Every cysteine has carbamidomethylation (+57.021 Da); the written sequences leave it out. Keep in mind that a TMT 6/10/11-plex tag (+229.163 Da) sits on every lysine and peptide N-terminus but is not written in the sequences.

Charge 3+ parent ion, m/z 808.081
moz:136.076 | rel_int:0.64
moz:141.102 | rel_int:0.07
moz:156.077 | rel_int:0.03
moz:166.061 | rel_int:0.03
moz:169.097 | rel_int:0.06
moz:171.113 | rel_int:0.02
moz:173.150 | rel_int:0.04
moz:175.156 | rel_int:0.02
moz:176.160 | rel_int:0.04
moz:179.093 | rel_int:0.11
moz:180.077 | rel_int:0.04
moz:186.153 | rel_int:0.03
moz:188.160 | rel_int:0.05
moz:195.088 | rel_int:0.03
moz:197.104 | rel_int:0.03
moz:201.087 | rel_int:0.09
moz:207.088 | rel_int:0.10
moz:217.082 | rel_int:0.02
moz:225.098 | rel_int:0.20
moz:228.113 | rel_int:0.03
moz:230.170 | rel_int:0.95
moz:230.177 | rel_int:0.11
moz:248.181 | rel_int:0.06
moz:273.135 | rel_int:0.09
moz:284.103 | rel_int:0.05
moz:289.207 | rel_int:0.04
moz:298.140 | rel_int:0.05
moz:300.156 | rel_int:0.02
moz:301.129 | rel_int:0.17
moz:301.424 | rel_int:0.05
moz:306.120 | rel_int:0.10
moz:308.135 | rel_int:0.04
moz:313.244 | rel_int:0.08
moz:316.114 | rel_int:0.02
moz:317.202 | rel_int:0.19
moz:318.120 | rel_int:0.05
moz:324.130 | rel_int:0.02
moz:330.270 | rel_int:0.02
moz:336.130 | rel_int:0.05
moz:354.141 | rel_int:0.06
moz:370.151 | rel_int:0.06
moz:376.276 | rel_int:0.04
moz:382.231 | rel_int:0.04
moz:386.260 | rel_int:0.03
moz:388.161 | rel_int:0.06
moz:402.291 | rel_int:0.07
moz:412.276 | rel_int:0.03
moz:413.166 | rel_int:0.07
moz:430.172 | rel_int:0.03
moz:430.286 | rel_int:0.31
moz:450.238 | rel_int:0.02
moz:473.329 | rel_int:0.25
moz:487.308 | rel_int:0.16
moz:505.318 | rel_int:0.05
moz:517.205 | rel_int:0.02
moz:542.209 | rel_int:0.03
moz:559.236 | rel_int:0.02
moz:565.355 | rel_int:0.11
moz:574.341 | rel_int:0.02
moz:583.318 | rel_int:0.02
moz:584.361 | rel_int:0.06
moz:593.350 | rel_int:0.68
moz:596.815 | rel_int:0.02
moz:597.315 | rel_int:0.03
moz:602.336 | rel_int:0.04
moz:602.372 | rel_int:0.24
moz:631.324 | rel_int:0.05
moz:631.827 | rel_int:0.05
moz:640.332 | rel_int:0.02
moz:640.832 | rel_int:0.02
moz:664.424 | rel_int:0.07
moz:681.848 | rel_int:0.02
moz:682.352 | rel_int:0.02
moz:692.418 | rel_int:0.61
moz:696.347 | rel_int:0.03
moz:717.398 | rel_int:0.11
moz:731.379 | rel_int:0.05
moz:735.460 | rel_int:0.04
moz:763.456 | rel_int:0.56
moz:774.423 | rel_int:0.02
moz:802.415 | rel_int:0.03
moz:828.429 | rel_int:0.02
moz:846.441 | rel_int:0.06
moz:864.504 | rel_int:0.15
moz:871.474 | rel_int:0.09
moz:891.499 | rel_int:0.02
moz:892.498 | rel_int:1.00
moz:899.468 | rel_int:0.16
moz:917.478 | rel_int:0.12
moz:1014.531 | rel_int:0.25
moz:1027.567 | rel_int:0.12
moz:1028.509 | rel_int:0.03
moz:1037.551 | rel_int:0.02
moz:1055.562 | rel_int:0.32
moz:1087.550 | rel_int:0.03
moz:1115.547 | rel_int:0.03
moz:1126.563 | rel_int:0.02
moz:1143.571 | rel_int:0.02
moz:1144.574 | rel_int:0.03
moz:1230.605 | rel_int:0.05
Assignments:
473.33 y2
602.37 y3
717.40 y4
846.44 y5
917.48 y6
1014.53 y7
1143.57 y8
1230.61 y9
317.20 b1
430.29 b2
593.35 b3
692.42 b4
763.46 b5
892.50 b6
1055.56 b7
596.82 b8^2
640.33 b9^2
584.36 y3-H2O
828.43 y5-H2O
899.47 y6-H2O
450.24 y6-H2O^2
412.28 b2-H2O
1037.55 b7-H2O
631.32 b9-H2O^2
289.21 a1
402.29 a2
565.36 a3
664.42 a4
735.46 a5
864.50 a6
1027.57 a7
141.10 internal PA-CO
169.10 internal PA
171.11 internal VA
197.10 internal HS-CO
201.09 internal AE
207.09 internal HS-H2O
217.08 internal SE
225.10 internal HS
273.14 internal YH-CO
298.14 internal EPA
300.16 internal VAE
301.13 internal YH
316.11 internal AED
336.13 internal HSE-H2O
354.14 internal HSE
370.15 internal YHS-H2O
388.16 internal YHS
413.17 internal PAED
430.17 internal EYH
487.31 internal EK
517.21 internal EYHS
542.21 internal PAEDE
602.34 internal DEK
731.38 internal EDEK
136.08 immonium Y
230.17 whole tag
631.83 b9-H2O^2+i
640.83 b9^2+i
Best candidate: SLYVAEYHSEPAEDEKP (confidence 0.99)
Mods: only the fixed ones | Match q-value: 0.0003 | Source protein: Probable ATP-dependent RNA helicase DDX6 (Ddx6, P54823) | Protein positions: 467-483 | Species: Mus musculus

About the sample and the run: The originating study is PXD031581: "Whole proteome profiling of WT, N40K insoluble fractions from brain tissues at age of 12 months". The material is from Mus musculus. Sample details: run type: fraction series; material: hippocampus; time: 12 months of age; extract: RIPA-insoluble fraction (8 M urea, 2% SDS); tmt mix: wild type and N40K transgenic; fraction: 34. Digestion of the proteins employed trypsin. Spectra were recorded on Q Exactive HF using HCD fragmentation.